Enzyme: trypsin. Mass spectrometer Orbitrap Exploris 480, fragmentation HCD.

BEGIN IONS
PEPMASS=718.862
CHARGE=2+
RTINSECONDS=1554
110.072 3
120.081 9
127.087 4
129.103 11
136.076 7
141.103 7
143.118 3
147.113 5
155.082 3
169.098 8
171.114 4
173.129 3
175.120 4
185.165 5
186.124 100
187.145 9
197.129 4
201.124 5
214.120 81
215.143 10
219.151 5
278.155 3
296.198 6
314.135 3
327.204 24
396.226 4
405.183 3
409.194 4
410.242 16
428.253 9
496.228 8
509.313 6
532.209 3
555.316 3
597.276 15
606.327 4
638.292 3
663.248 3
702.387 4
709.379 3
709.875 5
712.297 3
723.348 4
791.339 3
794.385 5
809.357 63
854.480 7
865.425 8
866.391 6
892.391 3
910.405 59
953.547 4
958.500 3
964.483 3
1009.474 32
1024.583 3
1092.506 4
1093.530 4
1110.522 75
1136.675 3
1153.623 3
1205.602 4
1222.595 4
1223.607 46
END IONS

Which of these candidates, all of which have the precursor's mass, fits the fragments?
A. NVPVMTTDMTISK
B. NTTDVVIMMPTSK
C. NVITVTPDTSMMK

Which one? C, NVITVTPDTSMMK. b and y ions matched to peaks: 4 for A, 1 for B and 15 for C.

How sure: 0.99
Fragment matches:
  147.113 y1
  278.155 y2
  409.194 y3
  496.228 y4
  597.276 y5
  712.297 y6
  809.357 y7
  405.183 y7 2+
  910.405 y8
  1009.474 y9
  1110.522 y10
  1223.607 y11
  214.120 b2
  327.204 b3
  428.253 b4
  129.103 y1-H2O
  791.339 y7-H2O
  892.391 y8-H2O
  1092.506 y10-H2O
  1205.602 y11-H2O
  410.242 b4-H2O
  509.313 b5-H2O
  186.124 a2
  173.129 internal TV-CO
  201.124 internal TV
  314.135 internal TPD
  532.209 internal PDTSM
  663.248 internal PDTSMM
Likely also present: TIEEVAASMGTTAR (2+), giving y1 175.120, y7 723.348, y8 794.385, y9 865.425, y11 1093.530